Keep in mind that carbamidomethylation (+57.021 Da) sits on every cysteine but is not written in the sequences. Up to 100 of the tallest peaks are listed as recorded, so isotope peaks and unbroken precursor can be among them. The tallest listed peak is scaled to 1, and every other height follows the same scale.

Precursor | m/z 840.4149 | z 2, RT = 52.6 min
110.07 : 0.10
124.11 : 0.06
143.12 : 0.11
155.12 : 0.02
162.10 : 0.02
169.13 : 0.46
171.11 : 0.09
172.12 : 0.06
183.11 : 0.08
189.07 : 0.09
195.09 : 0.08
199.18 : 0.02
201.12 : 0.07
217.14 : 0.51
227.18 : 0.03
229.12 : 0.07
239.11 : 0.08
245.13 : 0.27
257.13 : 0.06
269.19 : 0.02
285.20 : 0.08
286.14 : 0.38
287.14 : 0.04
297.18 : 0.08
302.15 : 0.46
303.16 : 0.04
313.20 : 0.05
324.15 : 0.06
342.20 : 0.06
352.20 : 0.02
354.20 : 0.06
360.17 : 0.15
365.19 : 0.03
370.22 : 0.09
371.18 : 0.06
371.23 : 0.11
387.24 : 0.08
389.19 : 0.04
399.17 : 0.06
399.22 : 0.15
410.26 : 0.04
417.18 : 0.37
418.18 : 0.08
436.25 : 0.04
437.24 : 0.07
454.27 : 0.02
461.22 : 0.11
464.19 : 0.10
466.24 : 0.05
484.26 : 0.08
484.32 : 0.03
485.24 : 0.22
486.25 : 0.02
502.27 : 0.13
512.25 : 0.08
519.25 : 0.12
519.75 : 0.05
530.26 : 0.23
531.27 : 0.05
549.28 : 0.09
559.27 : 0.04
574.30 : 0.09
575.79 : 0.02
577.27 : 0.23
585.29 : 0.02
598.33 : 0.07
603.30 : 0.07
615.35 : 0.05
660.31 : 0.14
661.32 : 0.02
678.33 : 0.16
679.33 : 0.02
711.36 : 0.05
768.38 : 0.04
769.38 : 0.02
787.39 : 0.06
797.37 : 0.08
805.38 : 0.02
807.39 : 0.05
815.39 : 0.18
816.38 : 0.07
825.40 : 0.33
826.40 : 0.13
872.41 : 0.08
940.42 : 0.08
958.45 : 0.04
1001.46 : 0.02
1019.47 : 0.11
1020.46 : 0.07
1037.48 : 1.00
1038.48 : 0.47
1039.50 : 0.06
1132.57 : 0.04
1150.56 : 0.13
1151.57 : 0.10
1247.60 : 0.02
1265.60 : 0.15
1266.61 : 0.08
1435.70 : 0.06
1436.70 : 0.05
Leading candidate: IMGLDLPDGGHLTHGF
ID confidence: 99%
Chemical formula: C75H114N20O22S
Calculated mass: 1678.8137 Da
Mass error: +0.9 ppm
Intensity explained: 67%
From protein: Serine hydroxymethyltransferase, cytosolic (SHMT1, P34896)
Protein positions: 138-153
Measured neutral mass: 1678.815 Da
Order not shown by the fragments: I1-M2, H14-F16
Interpreted peaks: y10 = 1037.48, a2 = 217.14, y10 13C = 1038.48, b3 = 302.15, int GLD = 286.14, int MGLD = 417.18, y8 = 825.40, b2 = 245.13, int PDGGHL = 577.27, b5 = 530.26, y3 = 360.17, y12 = 1265.60, int GLDL = 399.22, y11 = 1150.56, a5 = 502.27, y8 13C = 826.40, y10(2+) = 519.25, int GL-CO = 143.12, y10-H2O = 1019.47, y4 = 461.22, int PDGGH = 464.19, immonium H = 110.07, y11 13C = 1151.57, y5 = 574.30, int GL = 171.11, int MG = 189.07, int TH = 239.11, int MGLD 13C = 418.18, int GH = 195.09, y9 = 940.42, y12 13C = 1266.61, int LD-CO = 201.12, int LD = 229.12, y10 13C2 = 1039.50, y14 = 1435.70, int LDL = 342.20, y8-H2O = 807.39, y6 = 711.36, b5 13C = 531.27, y14 13C = 1436.70, y10(2+) 13C = 519.75, y7 = 768.38, b3 13C = 303.16, int GLD 13C = 287.14, y11-H2O = 1132.57, int GGHL = 365.19, y11(2+) = 575.79, y12-H2O = 1247.60, int HLT = 352.20

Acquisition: The origin of the sample is Homo sapiens. MS2 fragmentation method: HCD.